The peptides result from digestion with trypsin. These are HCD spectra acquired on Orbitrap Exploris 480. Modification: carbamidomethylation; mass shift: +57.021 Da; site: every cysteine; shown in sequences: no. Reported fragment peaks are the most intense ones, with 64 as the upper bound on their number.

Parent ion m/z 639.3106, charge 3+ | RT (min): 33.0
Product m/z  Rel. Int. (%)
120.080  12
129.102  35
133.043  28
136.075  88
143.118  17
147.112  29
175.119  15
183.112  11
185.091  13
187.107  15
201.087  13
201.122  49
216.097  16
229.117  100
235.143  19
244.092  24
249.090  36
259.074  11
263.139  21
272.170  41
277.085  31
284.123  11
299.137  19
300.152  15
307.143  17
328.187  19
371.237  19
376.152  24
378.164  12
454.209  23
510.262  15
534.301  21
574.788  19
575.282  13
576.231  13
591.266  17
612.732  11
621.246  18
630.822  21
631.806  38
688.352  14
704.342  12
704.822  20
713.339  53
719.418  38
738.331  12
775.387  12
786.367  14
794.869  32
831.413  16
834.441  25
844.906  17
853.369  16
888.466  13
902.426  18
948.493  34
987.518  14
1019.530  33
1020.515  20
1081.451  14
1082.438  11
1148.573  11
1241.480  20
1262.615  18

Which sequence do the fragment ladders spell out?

Since the precursor at m/z 639.3106 has charge 3+, its neutral mass is 1914.910 Da.

Reading from the C-terminal end, the y series starts at water plus a proton (19.018):
y1 175.119: +156.101 = R
y2 272.170: +97.051 = P
y3 371.237: +99.067 = V
y4 534.301: +163.064 = Y
y6 719.418: +185.117 = maybe G + K; order not shown
y7 834.441: +115.023 = tentatively D
y8 948.493: +114.052 = N
y9 1019.530: +71.037 = A
y10 1148.573: +129.043 = E
y11 1262.615: +114.042 = N
Taking the last y ion from MH+ leaves 653.30 = an open gap

b ions read from the N-terminal end; the starting point is a proton (1.007):
b2 229.117: +228.110 = maybe D + L/I, or E + V, or M + P; order not shown
b3 328.187: +99.070 = V

Joining the ladders at b 328.187 and y 1262.615: 326.12 = tentatively Y + Y

Putting the steps together: {228.110}V{326.12}NEAN{115.023}{185.117}YVPR. This is not a full sequence.

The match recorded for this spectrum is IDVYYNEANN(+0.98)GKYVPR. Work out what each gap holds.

228.110: ID, 228.111 by calculation
326.12: YY, 326.127 by calculation
115.023: N(+0.98), 115.027 by calculation
185.117: GK, 185.116 by calculation
Peptide mass: 1914.911 Da (calculated).

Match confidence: near certain, 99%
Ion assignments:
  175.119 y1 +R
  272.170 y2 +P
  371.237 y3 +V
  534.301 y4 +Y
  719.418 y6 +GK
  834.441 y7 +N(+0.98)
  948.493 y8 +N
  1019.530 y9 +A
  510.262 y9++
  1148.573 y10 +E
  574.788 y10++
  1262.615 y11 +N
  631.806 y11++
  713.339 y12++ +Y
  794.869 y13++ +Y
  229.117 b2 +ID
  328.187 b3 +V
  704.342 y12-H2O++
  704.822 y12-NH3++
  786.367 y13-NH3++
  201.122 a2
  201.087 int. EA
  216.097 int. NE-CO
  235.143 int. VY-CO
  244.092 int. NE
  263.139 int. VY
  378.164 int. DVY
  136.075 imm(Y)